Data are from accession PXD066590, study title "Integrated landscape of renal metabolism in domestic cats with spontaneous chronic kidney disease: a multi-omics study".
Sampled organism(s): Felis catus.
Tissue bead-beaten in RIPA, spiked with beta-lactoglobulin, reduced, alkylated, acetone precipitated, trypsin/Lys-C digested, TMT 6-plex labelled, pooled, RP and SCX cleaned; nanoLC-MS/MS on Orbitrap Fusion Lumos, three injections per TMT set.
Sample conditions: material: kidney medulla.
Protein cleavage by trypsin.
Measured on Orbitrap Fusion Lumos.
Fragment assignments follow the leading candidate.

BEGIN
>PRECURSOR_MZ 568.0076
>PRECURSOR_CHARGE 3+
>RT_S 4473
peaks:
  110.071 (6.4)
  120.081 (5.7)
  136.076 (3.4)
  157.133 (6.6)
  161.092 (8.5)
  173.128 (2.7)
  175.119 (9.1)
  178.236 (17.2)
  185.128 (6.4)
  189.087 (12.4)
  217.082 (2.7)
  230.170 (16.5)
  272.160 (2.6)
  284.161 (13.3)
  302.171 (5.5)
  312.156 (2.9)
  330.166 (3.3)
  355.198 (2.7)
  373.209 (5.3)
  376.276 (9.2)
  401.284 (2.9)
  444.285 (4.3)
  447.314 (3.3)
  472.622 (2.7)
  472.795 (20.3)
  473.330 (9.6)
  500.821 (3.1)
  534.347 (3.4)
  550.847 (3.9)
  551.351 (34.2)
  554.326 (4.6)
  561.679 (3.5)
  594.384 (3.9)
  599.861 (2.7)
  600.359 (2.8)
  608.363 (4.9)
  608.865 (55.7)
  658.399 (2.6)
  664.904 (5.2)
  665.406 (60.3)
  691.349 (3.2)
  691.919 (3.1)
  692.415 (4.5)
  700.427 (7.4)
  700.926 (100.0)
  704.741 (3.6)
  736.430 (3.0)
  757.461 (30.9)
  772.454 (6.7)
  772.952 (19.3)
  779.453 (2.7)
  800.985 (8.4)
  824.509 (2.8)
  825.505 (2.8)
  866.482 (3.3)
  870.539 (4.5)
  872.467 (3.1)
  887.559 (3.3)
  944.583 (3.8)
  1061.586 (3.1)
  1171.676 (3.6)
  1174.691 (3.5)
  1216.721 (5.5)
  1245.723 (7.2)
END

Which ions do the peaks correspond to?
175.119 (y1) | 887.559 (y5) | 444.285 (y5²⁺) | 551.351 (y7²⁺) | 1216.721 (y8) | 608.865 (y8²⁺) | 665.406 (y9²⁺) | 700.926 (y10²⁺) | 757.461 (y11²⁺) | 800.985 (y12²⁺) | 189.087 (b2) | 302.171 (b3) | 373.209 (b4) | 870.539 (y5-NH3) | 599.861 (y8-H2O²⁺) | 691.919 (y10-H2O²⁺) | 692.415 (y10-NH3²⁺) | 284.161 (b3-H2O) | 355.198 (b4-H2O) | 161.092 (a2) | 157.133 (internal-IA-CO) | 185.128 (internal-IA) | 217.082 (internal-DT) | 272.160 (internal-SIA) | 312.156 (internal-IDT-H2O) | 330.166 (internal-IDT) | 230.170 (cleaved tag) | 600.359 (y8-H2O²⁺ isotope)

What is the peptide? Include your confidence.
TSIAIDTIINQK[TMT6plex]R
ID confidence: near certain, 99%
Runners-up: none

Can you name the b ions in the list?
b2, b3 and b4.

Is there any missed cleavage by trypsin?
It contains 1, located after K12.